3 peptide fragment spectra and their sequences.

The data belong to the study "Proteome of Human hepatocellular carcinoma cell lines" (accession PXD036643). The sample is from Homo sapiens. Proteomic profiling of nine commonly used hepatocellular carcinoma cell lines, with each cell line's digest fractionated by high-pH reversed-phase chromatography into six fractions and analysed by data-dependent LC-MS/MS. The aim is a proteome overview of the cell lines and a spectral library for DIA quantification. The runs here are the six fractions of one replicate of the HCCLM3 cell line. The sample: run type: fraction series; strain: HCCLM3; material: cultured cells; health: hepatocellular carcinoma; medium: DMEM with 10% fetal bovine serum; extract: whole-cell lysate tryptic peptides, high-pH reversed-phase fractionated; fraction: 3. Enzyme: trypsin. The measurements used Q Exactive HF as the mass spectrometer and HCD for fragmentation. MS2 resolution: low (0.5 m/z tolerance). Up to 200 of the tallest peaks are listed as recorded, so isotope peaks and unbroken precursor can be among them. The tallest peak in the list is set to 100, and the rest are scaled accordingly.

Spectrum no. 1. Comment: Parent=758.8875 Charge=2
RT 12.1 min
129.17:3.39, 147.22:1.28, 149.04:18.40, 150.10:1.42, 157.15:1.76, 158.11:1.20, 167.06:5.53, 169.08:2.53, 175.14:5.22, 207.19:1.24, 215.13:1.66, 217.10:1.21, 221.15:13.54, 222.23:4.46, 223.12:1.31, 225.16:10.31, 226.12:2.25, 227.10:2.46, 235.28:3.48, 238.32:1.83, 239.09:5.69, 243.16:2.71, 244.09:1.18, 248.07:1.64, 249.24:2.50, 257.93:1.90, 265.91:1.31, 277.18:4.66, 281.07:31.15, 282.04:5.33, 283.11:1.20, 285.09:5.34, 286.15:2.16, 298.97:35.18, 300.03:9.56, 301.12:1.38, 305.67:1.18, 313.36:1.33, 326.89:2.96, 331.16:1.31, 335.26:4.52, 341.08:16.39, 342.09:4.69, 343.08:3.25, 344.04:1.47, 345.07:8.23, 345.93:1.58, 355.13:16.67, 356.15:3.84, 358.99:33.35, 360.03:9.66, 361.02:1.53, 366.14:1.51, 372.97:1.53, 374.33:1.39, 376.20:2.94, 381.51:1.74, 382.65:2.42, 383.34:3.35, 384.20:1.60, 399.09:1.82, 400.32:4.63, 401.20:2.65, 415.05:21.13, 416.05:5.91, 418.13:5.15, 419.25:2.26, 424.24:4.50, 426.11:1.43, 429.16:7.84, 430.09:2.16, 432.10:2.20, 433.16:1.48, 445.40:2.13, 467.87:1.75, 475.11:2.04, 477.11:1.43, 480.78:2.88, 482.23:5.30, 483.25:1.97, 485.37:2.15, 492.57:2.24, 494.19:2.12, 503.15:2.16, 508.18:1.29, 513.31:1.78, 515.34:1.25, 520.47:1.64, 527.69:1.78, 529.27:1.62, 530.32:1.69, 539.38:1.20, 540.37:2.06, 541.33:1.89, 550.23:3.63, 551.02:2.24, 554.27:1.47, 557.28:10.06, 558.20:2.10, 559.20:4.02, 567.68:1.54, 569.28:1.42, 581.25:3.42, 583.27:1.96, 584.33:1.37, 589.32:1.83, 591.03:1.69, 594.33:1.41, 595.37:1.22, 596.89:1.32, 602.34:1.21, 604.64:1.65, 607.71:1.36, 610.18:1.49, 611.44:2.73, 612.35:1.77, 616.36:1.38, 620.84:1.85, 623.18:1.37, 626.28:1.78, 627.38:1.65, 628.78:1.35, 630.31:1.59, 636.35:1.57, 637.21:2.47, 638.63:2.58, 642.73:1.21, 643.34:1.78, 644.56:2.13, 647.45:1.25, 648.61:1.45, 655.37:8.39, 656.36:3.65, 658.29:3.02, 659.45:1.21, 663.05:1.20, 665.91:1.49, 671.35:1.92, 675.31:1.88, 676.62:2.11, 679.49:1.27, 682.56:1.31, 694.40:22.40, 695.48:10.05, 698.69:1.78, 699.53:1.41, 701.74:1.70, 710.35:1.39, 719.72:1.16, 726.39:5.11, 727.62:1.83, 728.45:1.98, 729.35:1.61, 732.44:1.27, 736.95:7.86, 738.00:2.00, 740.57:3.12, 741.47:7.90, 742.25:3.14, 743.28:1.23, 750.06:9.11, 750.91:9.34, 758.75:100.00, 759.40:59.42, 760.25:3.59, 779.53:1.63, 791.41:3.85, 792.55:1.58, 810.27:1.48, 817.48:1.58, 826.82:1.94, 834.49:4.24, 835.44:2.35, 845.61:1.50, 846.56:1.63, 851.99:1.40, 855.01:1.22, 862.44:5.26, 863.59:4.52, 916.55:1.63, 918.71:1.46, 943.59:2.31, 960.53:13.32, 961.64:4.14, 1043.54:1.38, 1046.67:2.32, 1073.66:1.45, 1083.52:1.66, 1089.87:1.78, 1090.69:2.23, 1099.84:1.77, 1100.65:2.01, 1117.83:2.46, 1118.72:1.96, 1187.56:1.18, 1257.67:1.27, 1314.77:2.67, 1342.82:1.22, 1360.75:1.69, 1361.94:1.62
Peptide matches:
  GQGASRPHAPGTPAGR (99%)
Precursor mass error: -3.3 ppm | Share of listed intensity explained: 11% | Organism: Homo sapiens | Neutral mass: 1515.760 Da
Fragment ions: 175.14 [y(1)] | 400.32 [y(4)] | 655.37 [y(7)] | 726.39 [y(8)] | 960.53 [y(10)] | 243.16 [b(3)] | 557.28 [b(6)] | 791.41 [b(8)] | 862.44 [b(9)] | 1342.82 [b(15)] | 285.09 [y(3)-H2O] | 169.08 [b(2)-NH3] | 225.16 [b(3)-H2O] | 539.38 [b(6)-H2O] | 636.35 [b(7)-H2O] | 529.27 [a(6)] | 750.06 [precursor-H2O²⁺] | 656.36 [y(7) iso1] | 792.55 [b(8) iso1] | 961.64 [y(10) iso1]

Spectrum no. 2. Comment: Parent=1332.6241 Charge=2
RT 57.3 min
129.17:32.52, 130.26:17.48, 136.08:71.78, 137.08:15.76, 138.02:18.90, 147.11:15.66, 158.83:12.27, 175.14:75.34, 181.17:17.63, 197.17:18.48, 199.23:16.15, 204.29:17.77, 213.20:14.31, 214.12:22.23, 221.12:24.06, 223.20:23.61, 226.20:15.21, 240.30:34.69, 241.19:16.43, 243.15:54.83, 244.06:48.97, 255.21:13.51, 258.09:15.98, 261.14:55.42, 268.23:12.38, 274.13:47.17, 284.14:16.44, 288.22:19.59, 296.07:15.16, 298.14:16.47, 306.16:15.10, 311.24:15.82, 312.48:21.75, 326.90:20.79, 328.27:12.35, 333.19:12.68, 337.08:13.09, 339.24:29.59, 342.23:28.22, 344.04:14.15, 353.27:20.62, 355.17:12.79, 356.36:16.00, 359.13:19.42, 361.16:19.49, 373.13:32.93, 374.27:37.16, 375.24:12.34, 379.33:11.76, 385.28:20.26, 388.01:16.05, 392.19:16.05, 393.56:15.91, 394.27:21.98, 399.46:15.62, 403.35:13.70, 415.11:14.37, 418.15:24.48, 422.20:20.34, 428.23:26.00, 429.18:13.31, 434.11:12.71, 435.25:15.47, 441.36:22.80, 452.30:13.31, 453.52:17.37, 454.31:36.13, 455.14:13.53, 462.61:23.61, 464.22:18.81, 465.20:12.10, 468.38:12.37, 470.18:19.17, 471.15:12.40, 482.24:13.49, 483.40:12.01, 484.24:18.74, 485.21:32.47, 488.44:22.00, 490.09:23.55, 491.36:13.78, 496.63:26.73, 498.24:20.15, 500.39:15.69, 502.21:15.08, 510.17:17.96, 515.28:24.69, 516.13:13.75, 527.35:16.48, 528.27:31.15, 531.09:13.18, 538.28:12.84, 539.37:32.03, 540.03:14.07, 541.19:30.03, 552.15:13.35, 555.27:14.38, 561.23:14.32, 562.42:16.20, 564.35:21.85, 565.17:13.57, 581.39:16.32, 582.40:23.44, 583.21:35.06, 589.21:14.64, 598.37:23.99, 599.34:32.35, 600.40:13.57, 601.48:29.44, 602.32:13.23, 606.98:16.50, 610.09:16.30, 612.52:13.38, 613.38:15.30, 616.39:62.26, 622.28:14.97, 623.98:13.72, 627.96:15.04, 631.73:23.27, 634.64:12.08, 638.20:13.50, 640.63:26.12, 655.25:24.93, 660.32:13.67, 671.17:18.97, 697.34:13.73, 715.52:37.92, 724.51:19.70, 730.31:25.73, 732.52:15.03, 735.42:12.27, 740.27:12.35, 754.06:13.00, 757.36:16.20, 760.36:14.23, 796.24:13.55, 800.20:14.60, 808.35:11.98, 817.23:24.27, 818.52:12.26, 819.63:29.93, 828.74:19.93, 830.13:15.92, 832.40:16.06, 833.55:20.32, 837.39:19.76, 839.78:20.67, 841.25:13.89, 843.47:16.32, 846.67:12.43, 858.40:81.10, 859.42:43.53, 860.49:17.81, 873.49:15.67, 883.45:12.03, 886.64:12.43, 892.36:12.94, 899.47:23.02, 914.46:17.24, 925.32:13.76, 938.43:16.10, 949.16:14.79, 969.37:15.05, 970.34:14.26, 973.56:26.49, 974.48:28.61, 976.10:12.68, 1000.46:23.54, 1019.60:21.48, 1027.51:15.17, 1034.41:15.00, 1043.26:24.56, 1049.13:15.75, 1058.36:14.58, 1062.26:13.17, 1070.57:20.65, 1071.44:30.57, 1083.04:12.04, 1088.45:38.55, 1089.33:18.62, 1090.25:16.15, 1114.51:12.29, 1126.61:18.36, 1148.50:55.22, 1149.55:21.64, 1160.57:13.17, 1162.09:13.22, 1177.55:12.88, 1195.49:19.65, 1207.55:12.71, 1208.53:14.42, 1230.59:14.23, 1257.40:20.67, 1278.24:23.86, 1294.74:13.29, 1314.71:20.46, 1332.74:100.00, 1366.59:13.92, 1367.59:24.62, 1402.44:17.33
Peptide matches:
  EKDGETSGSQEDQLC[+57.0215]TALVNQLNK (90%)
Precursor mass error: -0.3 ppm | Share of listed intensity explained: 14% | Organism: Homo sapiens | Neutral mass: 2663.234 Da
Fragment ions: 147.11 [y(1)] | 261.14 [y(2)] | 374.27 [y(3)] | 616.39 [y(5)] | 715.52 [y(6)] | 899.47 [y(8)] | 1160.57 [y(10)] | 258.09 [b(2)] | 373.13 [b(3)] | 660.32 [b(6)] | 1148.50 [b(11)] | 129.17 [y(1)-H2O] | 243.15 [y(2)-H2O] | 598.37 [y(5)-H2O] | 355.17 [b(3)-H2O] | 541.19 [b(5)-H2O] | 730.31 [b(7)-NH3] | 375.24 [y(3) iso1] | 1149.55 [b(11) iso1]

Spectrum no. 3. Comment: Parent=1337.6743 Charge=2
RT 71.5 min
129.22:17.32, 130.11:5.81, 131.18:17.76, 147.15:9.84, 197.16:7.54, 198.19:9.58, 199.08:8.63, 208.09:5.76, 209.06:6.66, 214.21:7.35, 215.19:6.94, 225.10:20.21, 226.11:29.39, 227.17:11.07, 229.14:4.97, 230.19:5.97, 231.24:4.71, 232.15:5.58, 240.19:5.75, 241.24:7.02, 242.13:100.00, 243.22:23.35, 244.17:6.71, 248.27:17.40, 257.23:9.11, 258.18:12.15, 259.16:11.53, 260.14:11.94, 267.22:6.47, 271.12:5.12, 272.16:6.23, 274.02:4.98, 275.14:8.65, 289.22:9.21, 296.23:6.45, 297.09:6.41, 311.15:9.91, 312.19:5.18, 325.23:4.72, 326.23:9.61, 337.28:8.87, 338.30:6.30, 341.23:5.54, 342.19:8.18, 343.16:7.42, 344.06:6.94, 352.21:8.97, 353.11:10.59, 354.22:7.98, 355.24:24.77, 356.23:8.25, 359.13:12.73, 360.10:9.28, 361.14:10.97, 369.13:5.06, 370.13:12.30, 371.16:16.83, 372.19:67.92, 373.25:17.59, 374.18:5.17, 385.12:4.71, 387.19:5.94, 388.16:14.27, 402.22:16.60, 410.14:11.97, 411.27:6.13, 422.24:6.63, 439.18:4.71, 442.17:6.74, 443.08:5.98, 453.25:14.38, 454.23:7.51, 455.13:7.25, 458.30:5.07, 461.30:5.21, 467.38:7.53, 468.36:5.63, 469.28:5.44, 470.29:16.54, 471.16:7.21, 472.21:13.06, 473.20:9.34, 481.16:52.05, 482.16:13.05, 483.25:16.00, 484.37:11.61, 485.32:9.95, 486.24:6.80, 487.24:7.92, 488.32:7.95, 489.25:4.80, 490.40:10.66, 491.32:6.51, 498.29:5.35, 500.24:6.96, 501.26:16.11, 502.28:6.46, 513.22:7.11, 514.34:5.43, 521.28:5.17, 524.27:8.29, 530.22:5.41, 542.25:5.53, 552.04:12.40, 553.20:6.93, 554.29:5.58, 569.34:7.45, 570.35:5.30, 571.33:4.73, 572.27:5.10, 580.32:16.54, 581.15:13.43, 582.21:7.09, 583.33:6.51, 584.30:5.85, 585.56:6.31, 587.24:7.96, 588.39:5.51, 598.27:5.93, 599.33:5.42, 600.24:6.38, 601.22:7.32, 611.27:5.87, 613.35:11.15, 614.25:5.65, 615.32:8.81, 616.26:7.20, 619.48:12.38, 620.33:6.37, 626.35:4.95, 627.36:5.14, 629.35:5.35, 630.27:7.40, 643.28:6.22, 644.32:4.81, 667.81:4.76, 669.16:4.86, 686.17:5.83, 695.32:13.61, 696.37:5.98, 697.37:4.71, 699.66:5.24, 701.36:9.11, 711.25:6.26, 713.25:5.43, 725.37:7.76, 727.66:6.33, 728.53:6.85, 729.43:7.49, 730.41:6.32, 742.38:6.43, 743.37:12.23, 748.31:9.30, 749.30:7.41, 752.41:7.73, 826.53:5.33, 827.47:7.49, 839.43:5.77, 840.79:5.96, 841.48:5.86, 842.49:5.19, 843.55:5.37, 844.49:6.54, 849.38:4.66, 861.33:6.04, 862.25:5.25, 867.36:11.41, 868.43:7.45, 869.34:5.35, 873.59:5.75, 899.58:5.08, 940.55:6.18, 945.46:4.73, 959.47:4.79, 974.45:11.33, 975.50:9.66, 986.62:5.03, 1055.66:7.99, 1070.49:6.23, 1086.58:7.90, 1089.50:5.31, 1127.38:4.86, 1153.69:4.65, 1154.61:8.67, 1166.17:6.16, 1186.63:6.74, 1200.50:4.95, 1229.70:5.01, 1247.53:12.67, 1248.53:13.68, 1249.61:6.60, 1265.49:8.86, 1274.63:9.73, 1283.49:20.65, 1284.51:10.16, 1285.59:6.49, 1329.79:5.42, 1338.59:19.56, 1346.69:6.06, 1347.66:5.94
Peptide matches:
  LQIQC[+57.0215]VVEDDKVGTDLLEEEITK (99%)
Precursor mass error: -2.9 ppm | Share of listed intensity explained: 20% | Organism: Homo sapiens | Neutral mass: 2673.334 Da
Fragment ions: 147.15 [y(1)] | 248.27 [y(2)] | 361.14 [y(3)] | 490.40 [y(4)] | 619.48 [y(5)] | 748.31 [y(6)] | 974.45 [y(8)] | 1089.50 [y(9)] | 1247.53 [y(11)] | 1346.69 [y(12)] | 242.13 [b(2)] | 355.24 [b(3)] | 483.25 [b(4)] | 643.28 [b(5)] | 742.38 [b(6)] | 841.48 [b(7)] | 1200.50 [b(10)] | 472.21 [y(4)-H2O] | 225.10 [b(2)-NH3] | 337.28 [b(3)-H2O] | 626.35 [b(5)-NH3] | 725.37 [b(6)-NH3] | 214.21 [a(2)] | 615.32 [a(5) or y(11)-H2O²⁺] | 356.23 [b(3) iso1] | 620.33 [y(5) iso1] | 1347.66 [y(12) iso1]